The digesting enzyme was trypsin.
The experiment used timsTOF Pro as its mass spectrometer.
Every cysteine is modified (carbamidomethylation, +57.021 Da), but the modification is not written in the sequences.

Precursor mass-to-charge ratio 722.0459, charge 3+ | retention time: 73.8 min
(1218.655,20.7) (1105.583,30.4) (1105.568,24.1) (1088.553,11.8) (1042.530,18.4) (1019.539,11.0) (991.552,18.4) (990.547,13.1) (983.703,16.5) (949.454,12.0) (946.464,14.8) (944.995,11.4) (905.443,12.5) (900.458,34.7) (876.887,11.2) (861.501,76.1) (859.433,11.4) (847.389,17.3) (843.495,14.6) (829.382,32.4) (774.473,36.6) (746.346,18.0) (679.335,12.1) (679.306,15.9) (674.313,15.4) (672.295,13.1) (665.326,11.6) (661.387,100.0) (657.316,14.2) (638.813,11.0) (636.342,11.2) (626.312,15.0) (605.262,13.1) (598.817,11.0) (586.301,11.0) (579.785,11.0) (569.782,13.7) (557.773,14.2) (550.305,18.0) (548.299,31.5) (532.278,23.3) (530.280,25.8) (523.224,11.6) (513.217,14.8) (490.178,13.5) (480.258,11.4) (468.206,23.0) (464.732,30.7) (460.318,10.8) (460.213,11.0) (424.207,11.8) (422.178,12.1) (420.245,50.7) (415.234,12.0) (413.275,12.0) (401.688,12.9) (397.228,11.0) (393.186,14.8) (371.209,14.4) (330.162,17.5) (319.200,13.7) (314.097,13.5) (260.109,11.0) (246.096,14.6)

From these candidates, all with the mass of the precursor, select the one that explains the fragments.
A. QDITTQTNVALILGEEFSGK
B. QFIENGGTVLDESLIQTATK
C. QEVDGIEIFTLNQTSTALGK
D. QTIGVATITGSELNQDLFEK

Choice B, QFIENGGTVLDESLIQTATK.

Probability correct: 0.99
Assignments: 661.39 is y(6) | 861.50 is y(8) | 420.25 is y(4) | 774.47 is y(7) | 829.38 is b(8)-H2O | 548.30 is y(5) | 1105.57 is y(10) | 1218.66 is y(11) | 1042.53 is b(10)-NH3 | 746.35 is b(7) | 847.39 is b(8) | 946.46 is b(9) | 843.50 is y(8)-H2O | 371.21 is b(3)-H2O | 319.20 is y(3) | 672.30 is b(6)-NH3 | 990.55 is y(9) | 1088.55 is y(10)-NH3 | 945.00 is y(18)(2+)